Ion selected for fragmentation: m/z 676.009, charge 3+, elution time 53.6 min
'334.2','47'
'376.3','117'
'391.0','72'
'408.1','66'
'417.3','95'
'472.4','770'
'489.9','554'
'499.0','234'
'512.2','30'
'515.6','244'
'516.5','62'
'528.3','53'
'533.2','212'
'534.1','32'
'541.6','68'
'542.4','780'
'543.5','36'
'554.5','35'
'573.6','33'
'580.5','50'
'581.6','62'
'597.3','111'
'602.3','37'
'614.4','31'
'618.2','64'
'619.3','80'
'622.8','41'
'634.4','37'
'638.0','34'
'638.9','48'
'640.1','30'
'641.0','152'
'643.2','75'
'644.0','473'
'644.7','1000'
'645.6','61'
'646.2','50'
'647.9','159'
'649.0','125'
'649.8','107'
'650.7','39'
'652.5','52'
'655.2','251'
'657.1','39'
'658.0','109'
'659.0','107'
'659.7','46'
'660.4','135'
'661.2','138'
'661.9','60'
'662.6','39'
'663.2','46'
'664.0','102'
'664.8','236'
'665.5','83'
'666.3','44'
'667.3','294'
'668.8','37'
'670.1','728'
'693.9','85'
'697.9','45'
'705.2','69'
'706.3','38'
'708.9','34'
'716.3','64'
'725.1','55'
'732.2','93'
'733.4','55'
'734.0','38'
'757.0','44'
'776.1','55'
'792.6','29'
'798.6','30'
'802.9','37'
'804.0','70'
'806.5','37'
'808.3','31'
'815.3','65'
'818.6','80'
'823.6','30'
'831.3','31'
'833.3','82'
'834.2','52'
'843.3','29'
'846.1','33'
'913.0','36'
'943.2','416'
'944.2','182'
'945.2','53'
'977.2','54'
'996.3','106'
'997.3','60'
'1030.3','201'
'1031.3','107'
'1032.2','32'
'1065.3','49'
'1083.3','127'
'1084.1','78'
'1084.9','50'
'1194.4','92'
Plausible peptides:
1. [TMT6plex]-SSSGLATYSPPMGAVSER (secure)
Bonds covered: 8 of 17; Taxon: Mus musculus; Measured neutral mass: 2025.005 Da; Residues the ladder does not order: S1-L5, P10-M12, G13-A14, S16-R18
Marked peaks: y3 (391.0) | y9^2+ (472.4) | y4 (489.9) | y10^2+ (515.6) | b9-18^2+ (533.2) | b9^2+ (542.4) | y11^2+ (597.3) | y6 (618.2) | y12^2+ (647.9) | b5 (661.2) | parent-18^3+ (670.1) | b6 (732.2) | b7 (833.3) | b7 13C (834.2) | y9 (943.2) | y9 13C (944.2) | b8 (996.3) | b8 13C (997.3) | y10 (1030.3) | y10 13C (1031.3) | b9 (1083.3) | b9 13C (1084.1)

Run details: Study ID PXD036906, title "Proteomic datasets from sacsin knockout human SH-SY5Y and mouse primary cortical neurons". This sample is of Mus musculus origin. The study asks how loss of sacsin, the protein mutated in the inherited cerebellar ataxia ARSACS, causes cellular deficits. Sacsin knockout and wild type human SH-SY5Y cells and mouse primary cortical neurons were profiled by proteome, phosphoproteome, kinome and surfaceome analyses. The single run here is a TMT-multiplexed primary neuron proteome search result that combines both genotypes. Peptides were produced with trypsin as the protease. Fragmentation = CID. Fragment m/z values are accurate only to about 0.5.